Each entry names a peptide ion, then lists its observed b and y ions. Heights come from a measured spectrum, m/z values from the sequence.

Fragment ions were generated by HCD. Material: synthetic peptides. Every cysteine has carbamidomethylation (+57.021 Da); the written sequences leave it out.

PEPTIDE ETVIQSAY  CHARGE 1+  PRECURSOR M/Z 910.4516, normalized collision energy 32
182.081 318 y1
231.098 288 b2
253.118 136 y2
330.166 999 b3
340.150 76 y3
443.250 257 b4
468.209 136 y4
571.309 61 b5
658.341 45 b6

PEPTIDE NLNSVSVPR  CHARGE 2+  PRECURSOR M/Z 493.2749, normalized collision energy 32
175.119 50 y1
228.134 380 b2
272.172 230 y2
342.177 70 b3
371.240 70 y3
429.209 40 b4
458.272 559 y4
557.341 240 y5
644.373 430 y6
758.416 999 y7
871.500 20 y8

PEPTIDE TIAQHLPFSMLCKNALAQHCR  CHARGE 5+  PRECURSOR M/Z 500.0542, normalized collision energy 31
175.119 480 y1
215.139 569 b2
236.608 110 y3^2
262.134 50 y6^3
276.150 60 b5^2
286.176 60 b3
335.150 310 y2
336.156 200 y5^2
381.219 50 b7^2
392.698 90 y6^2
419.869 90 y10^3
428.216 100 y7^2
457.564 100 y11^3
472.209 729 y3
485.238 220 y8^2
501.244 100 y12^3
530.255 170 y13^3
549.285 460 y9^2
551.294 270 b5
563.789 60 b10^2
579.278 180 y14^3
600.267 519 y4
609.320 40 b16^3
611.629 799 y15^3
620.331 60 b11^2
629.301 639 y10^2
649.323 190 y16^3
664.378 130 b6
671.304 999 y5
685.843 519 y11^2
695.010 130 y17^3
751.363 310 y12^2
764.394 90 b13^2
784.388 430 y6
794.879 709 y13^2
855.425 250 y7
868.413 350 y14^2
916.939 589 y15^2
969.468 370 y8
973.482 50 y16^2
1097.563 100 y9
1257.594 60 y10

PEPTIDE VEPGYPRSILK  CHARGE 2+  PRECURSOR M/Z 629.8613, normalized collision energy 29
147.113 50 y1
229.118 110 b2
260.197 20 y2
515.806 999 y9^2
580.327 30 y10^2
713.467 70 y6
876.530 10 y7
933.552 40 y8
1030.604 250 y9
1112.610 20 b10

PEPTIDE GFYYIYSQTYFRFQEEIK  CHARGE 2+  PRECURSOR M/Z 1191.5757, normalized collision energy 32
147.113 160 y1
205.097 110 b2
260.197 270 y2
368.160 999 b3
389.239 40 y3
518.282 50 y4
531.224 569 b4
644.308 270 b5
788.394 110 y12^2
793.409 40 y6
807.371 60 b6
869.925 200 y13^2
926.467 150 y14^2
949.510 90 y7
1007.999 150 y15^2
1089.531 60 y16^2
1096.579 120 y8
1259.642 170 y9
1360.690 190 y10
1488.748 120 y11
1575.780 260 y12
1738.844 120 y13

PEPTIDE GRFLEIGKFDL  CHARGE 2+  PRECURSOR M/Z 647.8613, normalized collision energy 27
132.102 40 y1
214.130 30 b2
247.129 50 y2
394.197 100 y3
451.266 50 b8^2
474.282 60 b4
522.292 40 y4
524.801 490 b9^2
579.314 120 y5
582.314 999 b10^2
603.325 220 b5
692.398 70 y6
716.409 310 b6
773.430 260 b7
821.440 20 y7
901.525 430 b8
1048.594 30 b9
1081.593 20 y9

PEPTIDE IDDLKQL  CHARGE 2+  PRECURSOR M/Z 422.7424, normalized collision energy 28
132.102 783 y1
229.118 738 b2
260.160 238 y2
344.145 329 b3
388.255 386 y3
501.340 182 y4
616.366 522 y5
713.383 647 b6
731.393 999 y6

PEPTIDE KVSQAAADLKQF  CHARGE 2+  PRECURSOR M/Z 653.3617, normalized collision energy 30
166.086 327 y1
228.171 269 b2
294.145 653 y2
315.203 77 b3
386.203 58 b8^2
422.240 346 y3
443.261 77 b4
514.298 134 b5
535.324 250 y4
570.822 845 b11^2
585.336 192 b6
650.351 96 y5
656.373 192 b7
721.388 77 y6
771.400 845 b8
792.425 134 y7
863.462 115 y8
884.484 807 b9
1012.579 999 b10
1078.553 327 y10
1177.621 96 y11